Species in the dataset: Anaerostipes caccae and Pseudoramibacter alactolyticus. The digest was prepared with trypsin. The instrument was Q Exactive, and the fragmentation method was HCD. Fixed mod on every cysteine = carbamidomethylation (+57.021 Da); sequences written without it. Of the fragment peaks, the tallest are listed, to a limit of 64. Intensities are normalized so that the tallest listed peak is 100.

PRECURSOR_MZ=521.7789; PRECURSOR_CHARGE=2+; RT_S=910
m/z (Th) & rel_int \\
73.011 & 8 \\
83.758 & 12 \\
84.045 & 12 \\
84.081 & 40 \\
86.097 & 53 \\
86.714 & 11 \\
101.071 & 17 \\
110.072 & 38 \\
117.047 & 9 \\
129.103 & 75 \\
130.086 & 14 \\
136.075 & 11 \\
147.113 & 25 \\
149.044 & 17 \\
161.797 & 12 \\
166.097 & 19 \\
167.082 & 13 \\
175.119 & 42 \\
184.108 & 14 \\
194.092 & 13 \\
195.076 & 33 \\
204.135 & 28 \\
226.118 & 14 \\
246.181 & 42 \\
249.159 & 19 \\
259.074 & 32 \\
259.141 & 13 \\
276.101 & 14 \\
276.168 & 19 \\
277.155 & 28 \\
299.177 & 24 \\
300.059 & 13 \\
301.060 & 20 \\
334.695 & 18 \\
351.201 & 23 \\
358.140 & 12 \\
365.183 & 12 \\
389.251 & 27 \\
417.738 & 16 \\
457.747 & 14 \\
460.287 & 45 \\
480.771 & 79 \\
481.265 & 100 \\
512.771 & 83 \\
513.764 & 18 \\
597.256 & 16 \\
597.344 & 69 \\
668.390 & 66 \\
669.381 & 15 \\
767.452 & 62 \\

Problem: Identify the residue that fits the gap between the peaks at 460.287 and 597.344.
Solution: The spacing comes out at 137.057. That corresponds to histidine (H), residue mass 137.059.

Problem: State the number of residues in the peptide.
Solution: 9 residues long.

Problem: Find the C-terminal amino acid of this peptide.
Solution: R (arginine).

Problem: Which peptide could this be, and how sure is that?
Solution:
  QM[+15.9949]VAHALTR - 99%

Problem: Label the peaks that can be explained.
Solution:
ion	m/z
y1	175.119
y2	276.168
y3	389.251
y4	460.287
y5	597.344
y5^2	299.177
y6^2	334.695
y7	767.452
y8^2	457.747
b2	276.101
y2-NH3	259.141
b2-NH3	259.074
b3-NH3	358.140
a1	101.071
p-H2O^2	512.771
imm. Q-NH3	84.045
imm. L/I	86.097
imm. H	110.072

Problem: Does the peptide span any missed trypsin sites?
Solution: No, none.

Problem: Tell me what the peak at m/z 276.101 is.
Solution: The ion b2 accounts for m/z 276.101: the first 2 residues (QM), charge 1+.